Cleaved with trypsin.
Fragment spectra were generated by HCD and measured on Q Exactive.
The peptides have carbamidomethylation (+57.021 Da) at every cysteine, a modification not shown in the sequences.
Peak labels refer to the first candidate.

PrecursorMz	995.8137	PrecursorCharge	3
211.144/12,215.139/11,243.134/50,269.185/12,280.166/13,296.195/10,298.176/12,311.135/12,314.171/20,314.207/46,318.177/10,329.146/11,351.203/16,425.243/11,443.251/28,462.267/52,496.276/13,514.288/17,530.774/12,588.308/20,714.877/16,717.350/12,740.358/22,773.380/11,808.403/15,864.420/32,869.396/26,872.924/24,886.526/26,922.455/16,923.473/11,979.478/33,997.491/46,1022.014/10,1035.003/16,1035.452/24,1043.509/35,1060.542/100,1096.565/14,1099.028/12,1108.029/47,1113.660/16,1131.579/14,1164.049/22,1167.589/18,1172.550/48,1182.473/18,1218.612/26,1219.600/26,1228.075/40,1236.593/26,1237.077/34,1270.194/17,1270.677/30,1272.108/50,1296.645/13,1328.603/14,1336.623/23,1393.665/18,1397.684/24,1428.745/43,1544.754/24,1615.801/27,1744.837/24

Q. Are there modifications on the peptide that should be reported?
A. No modifications to list.

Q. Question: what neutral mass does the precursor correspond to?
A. 2984.419 Da, calculated as (m/z − 1.00728) × 3.

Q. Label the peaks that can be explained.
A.
462.267: y4
740.358: y6 +YD
869.396: y7 +E
997.491: y8 +K
1096.565: y9 +V
1167.589: y10 +A
1296.645: y11 +E
1397.684: y12 +T
1544.754: y13 +F
1615.801: y14 +A
808.403: y14^2
1744.837: y15 +E
872.924: y15^2
922.455: y16^2 +V
979.478: y17^2 +N
1043.509: y18^2 +Q
1108.029: y19^2 +E
1172.550: y20^2 +E
1272.108: y22^2 +AQ
1336.623: y23^2 +E
314.207: b3 +SLL
443.251: b4 +E
514.288: b5 +A
1035.003: y18-17^2
1099.028: y19-18^2
1164.049: y20-17^2
1228.075: y21-17^2
296.195: b3-18
425.243: b4-18
496.276: b5-18
215.139: internal LE-28
243.134: internal LE
311.135: internal EAQ-18
314.171: internal LEA
329.146: internal EAQ

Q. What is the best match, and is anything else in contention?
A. SLLEAQEEQNVEAFTEAVKEYDSISR, 0.99

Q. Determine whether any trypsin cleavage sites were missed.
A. Number missed: 1, directly after K19.

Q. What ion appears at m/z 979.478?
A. The peak at m/z 979.478 is assigned to y17^2, which represents the last 17 residues (NVEAFTEAVKEYDSISR), charge 2+.

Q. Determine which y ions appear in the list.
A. y4, y6, y7, y8, y9, y10, y11, y12, y13, y14, y15, y16, y17, y18, y19, y20, y22 and y23.

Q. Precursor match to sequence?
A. Compared with the calculated m/z (995.8156), the error amounts to -1.9 ppm.